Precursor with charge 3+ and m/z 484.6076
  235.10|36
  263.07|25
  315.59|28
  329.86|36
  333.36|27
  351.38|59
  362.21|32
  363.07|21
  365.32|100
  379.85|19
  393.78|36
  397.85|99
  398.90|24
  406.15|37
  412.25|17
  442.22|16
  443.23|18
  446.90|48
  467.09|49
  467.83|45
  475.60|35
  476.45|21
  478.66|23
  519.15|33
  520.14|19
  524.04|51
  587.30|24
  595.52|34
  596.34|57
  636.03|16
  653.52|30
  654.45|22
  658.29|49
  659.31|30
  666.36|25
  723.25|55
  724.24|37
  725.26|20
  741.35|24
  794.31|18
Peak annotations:
406.15: y3
519.15: y4
666.36: y5
723.25: y6
362.21: y6++
794.31: y7
397.85: y7++
595.52: y11++
263.07: b2
658.29: b6
329.86: b6++
365.32: b7++
393.78: b8++
467.09: b9++
524.04: b10++
653.52: b12++
235.10: a2
478.66: precursor-H2O+++
Peptide call: YVKPAVAGFLMQK - 0.99
Modified residues: none
Molecular formula: C69H110N16O16S
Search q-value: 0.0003
Neutral mass: 1450.801 Da
Stretches of unproven order: Y1-V2, K3-V6, M11-Q12

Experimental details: Proteolytic enzyme: trypsin. Peptides were fragmented with CID. Low-resolution MS/MS; allow 0.5 m/z on fragment masses.